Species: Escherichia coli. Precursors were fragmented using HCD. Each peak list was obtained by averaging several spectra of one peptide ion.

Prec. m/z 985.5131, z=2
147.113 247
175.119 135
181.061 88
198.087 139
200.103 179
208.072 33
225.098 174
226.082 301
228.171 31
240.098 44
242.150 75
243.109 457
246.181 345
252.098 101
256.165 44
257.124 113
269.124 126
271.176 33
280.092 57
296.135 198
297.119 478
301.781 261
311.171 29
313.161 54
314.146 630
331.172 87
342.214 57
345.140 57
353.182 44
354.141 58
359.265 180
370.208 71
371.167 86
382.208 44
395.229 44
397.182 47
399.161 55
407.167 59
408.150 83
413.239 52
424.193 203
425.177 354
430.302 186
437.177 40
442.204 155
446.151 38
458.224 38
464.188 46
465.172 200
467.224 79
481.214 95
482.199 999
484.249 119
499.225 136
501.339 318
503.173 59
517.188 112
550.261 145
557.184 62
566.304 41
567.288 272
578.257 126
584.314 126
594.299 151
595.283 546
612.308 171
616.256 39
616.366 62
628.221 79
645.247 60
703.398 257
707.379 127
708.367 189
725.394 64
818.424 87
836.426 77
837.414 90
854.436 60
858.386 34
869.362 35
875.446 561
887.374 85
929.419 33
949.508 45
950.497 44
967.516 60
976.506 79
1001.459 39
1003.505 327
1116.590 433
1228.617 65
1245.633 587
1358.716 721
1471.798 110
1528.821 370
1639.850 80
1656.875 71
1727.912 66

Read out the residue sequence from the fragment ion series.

The neutral mass calculated from the precursor m/z 985.5131 and charge 2+ is 1969.012 Da.

The y-ion series, read from the C-terminus, with a start of 19.018 (water plus a proton):
y1 147.113: +128.095 = K
y2 246.181: +99.068 = V
y3 359.265: +113.084 = L/I
y4 430.302: +71.037 = A
y5 501.339: +71.037 = A
y6 616.366: +115.027 = D
y7 703.398: +87.032 = S
y8 818.424: +115.026 = D
y9 875.446: +57.022 = G
y10 1003.505: +128.059 = Q
y11 1116.590: +113.085 = L/I
y12 1245.633: +129.043 = E
y13 1358.716: +113.083 = L/I
y14 1471.798: +113.082 = L/I
y15 1528.821: +57.023 = G
y16 1656.875: +128.054 = Q
y17 1727.912: +71.037 = A
From the last y ion to the intact peptide (MH+): 242.11 = possibly E + L/I, or N + Q

b fragments, read from the N-terminus, starting with one proton (1.007):
b2 243.109: +242.102 = possibly N + Q
b3 314.146: +71.037 = A
b4 442.204: +128.058 = Q
b5 499.225: +57.021 = G
b6 612.308: +113.083 = L/I
b7 725.394: +113.086 = L/I
b8 854.436: +129.042 = E
b9 967.516: +113.080 = L/I

Combined: (242.102 Da)AQGLLELQGDSDAALVK. These steps give only the mass of each gap. Each L may be isoleucine.

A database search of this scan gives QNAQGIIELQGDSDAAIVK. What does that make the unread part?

242.102: QN, 242.102 by calculation
Its calculated mass is 1969.012 Da, and the precursor gives 1969.012.

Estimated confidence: 0.99
Interpreted peaks: y1 147.113; int AQ 200.103; b2-H2O 225.098; b2-NH3 226.082; y2-H2O 228.171; int LQ 242.150; b2 243.109; y2 246.181; int AAI 256.165; int AQG 257.124; b3-H2O 296.135; b3-NH3 297.119; b3 314.146; int SDAA 345.140; y3 359.265; int AQGI 370.208; int NAQG 371.167; int GIIE 413.239; b4-H2O 424.193; b4-NH3 425.177; y4 430.302; b4 442.204; b5-H2O 481.214; b5-NH3 482.199; b5 499.225; y5 501.339; a6 584.314; b6-H2O 594.299; b6-NH3 595.283; b6 612.308; y6 616.366; y7 703.398; b7-H2O 707.379; b7-NH3 708.367; b7 725.394; y8 818.424; b8-H2O 836.426; b8-NH3 837.414; b8 854.436; y9 875.446; b9-H2O 949.508; b9-NH3 950.497; b9 967.516; prec-H2O^2 976.506; y10 1003.505; y11 1116.590; y12 1245.633; y13 1358.716; y14 1471.798; y15 1528.821; y16-NH3 1639.850; y16 1656.875; y17 1727.912